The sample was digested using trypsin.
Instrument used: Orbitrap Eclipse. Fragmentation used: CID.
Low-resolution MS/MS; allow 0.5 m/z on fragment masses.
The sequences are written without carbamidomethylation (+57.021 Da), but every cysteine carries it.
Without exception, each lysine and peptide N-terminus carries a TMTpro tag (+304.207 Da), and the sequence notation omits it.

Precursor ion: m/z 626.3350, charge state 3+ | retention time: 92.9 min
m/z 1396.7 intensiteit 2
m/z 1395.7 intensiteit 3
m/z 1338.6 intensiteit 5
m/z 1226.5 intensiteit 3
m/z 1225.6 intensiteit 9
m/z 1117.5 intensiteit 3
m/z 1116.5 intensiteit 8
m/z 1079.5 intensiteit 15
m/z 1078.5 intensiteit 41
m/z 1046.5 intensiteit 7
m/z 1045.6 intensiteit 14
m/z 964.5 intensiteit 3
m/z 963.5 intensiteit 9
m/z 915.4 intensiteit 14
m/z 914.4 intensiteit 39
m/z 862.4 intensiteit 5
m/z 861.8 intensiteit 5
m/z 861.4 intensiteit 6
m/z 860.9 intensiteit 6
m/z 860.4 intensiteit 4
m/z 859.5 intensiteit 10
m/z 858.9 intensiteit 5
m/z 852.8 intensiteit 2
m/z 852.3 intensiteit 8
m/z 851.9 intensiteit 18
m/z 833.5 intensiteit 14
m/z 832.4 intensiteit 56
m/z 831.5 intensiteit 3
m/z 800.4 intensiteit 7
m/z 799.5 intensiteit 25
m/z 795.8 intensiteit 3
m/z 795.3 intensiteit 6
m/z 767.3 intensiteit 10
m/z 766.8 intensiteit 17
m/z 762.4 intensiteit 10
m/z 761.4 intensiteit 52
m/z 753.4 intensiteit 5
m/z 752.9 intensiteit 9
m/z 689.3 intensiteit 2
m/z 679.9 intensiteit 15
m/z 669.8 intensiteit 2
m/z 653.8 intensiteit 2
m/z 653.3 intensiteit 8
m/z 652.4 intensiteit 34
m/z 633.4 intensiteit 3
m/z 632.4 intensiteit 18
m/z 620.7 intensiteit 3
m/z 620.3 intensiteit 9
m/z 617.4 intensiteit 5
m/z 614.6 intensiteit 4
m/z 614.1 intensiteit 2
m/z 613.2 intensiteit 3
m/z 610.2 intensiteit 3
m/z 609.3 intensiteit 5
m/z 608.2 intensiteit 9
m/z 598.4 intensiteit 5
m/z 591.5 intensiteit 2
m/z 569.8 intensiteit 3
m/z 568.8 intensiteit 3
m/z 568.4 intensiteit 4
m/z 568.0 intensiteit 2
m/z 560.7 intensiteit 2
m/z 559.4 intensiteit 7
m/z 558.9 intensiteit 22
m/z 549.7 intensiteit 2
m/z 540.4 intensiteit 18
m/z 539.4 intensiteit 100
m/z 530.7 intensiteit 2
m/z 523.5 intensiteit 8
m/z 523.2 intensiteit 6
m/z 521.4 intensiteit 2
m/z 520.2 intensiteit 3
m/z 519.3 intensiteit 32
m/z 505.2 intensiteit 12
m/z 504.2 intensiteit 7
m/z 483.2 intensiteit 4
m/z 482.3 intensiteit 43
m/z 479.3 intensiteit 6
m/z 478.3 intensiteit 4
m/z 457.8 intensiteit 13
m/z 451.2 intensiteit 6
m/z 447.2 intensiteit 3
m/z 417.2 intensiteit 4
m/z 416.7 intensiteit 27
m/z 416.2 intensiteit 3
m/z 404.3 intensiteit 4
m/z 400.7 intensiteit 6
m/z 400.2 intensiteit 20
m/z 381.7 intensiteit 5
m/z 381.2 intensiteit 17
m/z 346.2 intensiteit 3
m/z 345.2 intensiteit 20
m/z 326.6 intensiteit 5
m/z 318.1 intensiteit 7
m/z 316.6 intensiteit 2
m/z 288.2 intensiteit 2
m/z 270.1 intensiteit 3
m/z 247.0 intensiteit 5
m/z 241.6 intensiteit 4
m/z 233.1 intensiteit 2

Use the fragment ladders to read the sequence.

The precursor's neutral mass is 1875.983 Da, given m/z 626.3350 and charge 3+.

y series | from C-terminus | start H2O + H+ (19.018):
y2 288.2: +269.2 = possibly L/I + R
y3 345.2: +57.0 = G
y4 482.3: +137.1 = H
y5 539.4: +57.1 = G
y6 652.4: +113.0 = L/I
y7 799.5: +147.1 = F
y8 914.4: +114.9 = D
y9 1045.6: +131.2 = M
y10 1116.5: +70.9 = A
Between the last y ion and the whole peptide (MH+): 760.5 = a stretch that the mass alone does not identify

Beginning at a proton (1.007), read the b ions from the N-terminus:
b1 404.3: +403.3 = V with the terminal +304.21
b2 519.3: +115.0 = D
b3 632.4: +113.1 = L/I
b4 761.4: +129.0 = E
b5 832.4: +71.0 = A
b6 963.5: +131.1 = M
b7 1078.5: +115.0 = D
b8 1225.6: +147.1 = F
b9 1338.6: +113.0 = L/I
b10 1395.7: +57.1 = G

From these steps alone: VDLEAMDFLGHG[gap 269.2]. L is written for L/I.

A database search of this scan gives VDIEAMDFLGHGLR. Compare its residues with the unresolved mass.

The gap of 269.2 is LR, calculated 269.185.
Whole peptide: calculated 1875.984 Da, measured 1875.983.

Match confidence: 0.99
Identified fragments: [(539.4, "y5"), (832.4, "b5"), (761.4, "b4"), (482.3, "y4"), (1078.5, "b7"), (914.4, "y8"), (652.4, "y6"), (519.3, "b2"), (416.7, "b5 2+"), (799.5, "y7"), (558.9, "y10 2+"), (400.2, "y7 2+"), (345.2, "y3"), (540.4, "y5 iso1"), (632.4, "b3"), (851.9, "b13 2+"), (766.8, "b11 2+"), (381.2, "b4 2+"), (1079.5, "b7 iso1"), (679.9, "y12 2+"), (1045.6, "y9"), (833.5, "b5 iso1"), (915.4, "y8 iso1"), (457.8, "y8 2+"), (762.4, "b4 iso1"), (1225.6, "b8"), (620.3, "parent-H2O 3+"), (963.5, "b6"), (1116.5, "y10"), (653.3, "y6 iso1"), (800.4, "y7 iso1"), (1046.5, "y9 iso1"), (1338.6, "b9"), (404.3, "b1"), (483.2, "y4 iso1"), (1395.7, "b10"), (520.2, "b2 iso1"), (964.5, "b6 iso1"), (633.4, "b3 iso1"), (1117.5, "y10 iso1"), (1226.5, "b8 iso1"), (1396.7, "b10 iso1"), (288.2, "y2")]